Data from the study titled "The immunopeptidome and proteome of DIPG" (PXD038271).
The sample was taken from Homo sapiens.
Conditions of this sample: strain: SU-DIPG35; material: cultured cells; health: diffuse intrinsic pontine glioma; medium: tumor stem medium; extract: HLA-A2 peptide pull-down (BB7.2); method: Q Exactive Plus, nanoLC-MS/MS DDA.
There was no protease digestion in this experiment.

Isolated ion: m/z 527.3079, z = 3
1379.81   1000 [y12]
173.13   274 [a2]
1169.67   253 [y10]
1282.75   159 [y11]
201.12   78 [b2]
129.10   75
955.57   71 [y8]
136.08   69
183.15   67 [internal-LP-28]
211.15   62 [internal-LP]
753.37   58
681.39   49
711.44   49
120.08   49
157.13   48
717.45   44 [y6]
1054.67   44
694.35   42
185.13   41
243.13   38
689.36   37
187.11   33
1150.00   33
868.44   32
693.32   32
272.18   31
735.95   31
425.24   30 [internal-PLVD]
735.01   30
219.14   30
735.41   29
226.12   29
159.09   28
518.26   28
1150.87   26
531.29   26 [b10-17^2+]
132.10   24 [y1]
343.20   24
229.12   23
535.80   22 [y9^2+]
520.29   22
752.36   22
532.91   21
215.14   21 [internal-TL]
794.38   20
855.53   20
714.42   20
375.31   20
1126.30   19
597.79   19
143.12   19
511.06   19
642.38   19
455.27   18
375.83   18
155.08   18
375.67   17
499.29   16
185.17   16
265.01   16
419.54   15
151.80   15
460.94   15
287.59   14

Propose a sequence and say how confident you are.
SLPLVDTHSKRTLL (0.99)

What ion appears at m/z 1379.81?
Peak at m/z 1379.81, assigned y12: the last 12 residues (PLVDTHSKRTLL), charge 1+.

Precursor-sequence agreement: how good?
The theoretical m/z is 527.3104, which gives an error of -4.7 ppm.

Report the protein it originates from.
Vimentin (VIM, P08670), residues 430 to 443.

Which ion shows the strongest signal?
The ion y12 gives the peak at m/z 1379.81; it corresponds to the last 12 residues (PLVDTHSKRTLL), charge 1+.